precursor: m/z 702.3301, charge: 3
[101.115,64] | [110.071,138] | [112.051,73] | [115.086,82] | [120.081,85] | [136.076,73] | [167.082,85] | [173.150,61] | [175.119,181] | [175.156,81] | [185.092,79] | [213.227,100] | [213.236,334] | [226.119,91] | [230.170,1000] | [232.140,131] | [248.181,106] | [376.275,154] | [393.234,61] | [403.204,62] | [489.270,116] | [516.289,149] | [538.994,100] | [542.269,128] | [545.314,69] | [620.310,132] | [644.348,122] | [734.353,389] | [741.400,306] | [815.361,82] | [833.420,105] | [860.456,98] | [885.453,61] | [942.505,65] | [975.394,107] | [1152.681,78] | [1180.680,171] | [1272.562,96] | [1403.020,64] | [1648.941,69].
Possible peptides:
1) [TMT6plex]-C[Carbamidomethyl]VMNVPSLC[Carbamidomethyl]GTDHTER (prob. 99%)
Elemental formula: C82[13C]4H142N25[15N]O29S3
Intensity explained: 45%
Cleavages seen: 8 of 15
Protein's organism: Homo sapiens
Peak annotations: Imm-H = 110.071; y1 = 175.119; cleaved tag = 230.170; b2 = 489.270; y4 = 542.269; b3 = 620.310; b4 = 734.353; y7 = 815.361; b5 = 833.420; y8 = 975.394; y11 = 1272.562

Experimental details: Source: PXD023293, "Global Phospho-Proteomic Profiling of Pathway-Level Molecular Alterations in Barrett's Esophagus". The specimen is from Homo sapiens. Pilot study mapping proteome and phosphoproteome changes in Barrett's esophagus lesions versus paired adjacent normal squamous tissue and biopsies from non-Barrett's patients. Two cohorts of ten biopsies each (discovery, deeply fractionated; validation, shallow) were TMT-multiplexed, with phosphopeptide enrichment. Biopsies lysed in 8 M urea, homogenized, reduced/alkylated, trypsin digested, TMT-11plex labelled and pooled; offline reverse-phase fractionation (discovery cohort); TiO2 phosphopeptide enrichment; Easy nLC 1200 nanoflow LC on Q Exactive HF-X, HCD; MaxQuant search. The proteins underwent trypsin digestion. The peptides were measured on Q Exactive HF-X. Charge deconvolution was applied to those fragments whose charge was readable.